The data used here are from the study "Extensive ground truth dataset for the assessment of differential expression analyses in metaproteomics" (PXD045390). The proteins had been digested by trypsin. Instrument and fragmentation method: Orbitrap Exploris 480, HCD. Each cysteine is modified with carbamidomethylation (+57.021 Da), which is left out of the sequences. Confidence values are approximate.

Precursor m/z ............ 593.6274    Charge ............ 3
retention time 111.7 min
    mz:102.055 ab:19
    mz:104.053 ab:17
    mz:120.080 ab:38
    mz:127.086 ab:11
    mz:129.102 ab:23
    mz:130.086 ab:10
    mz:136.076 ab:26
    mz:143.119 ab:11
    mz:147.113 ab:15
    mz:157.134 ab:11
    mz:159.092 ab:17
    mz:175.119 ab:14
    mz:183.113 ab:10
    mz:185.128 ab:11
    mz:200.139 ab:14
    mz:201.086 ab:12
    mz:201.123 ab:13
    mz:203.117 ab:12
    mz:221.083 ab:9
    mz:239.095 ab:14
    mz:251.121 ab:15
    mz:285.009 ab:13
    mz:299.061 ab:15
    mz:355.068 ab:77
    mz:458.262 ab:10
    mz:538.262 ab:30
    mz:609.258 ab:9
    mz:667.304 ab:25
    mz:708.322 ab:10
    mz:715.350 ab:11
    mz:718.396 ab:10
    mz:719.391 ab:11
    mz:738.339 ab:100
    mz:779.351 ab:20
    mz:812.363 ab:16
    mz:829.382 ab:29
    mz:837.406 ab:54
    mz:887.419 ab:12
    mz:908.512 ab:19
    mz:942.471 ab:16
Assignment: LANDLGMNIVAEYAER
Certainty: 0.99
Modified residues: none
Molecular formula: C76H123N21O26S
Calculated mass: 1777.8669 Da
Share of listed intensity explained: 48%
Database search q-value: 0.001
Observed mass: 1777.860 Da
Assignments:
102.055	imm. E
104.053	imm. M
136.076	imm. Y
157.134	a2
175.119	y1
185.128	b2
201.086	int. AE
538.262	y4
667.304	y5
715.350	b7
738.339	y6
812.363	b8-NH3
829.382	b8
837.406	y7
942.471	b9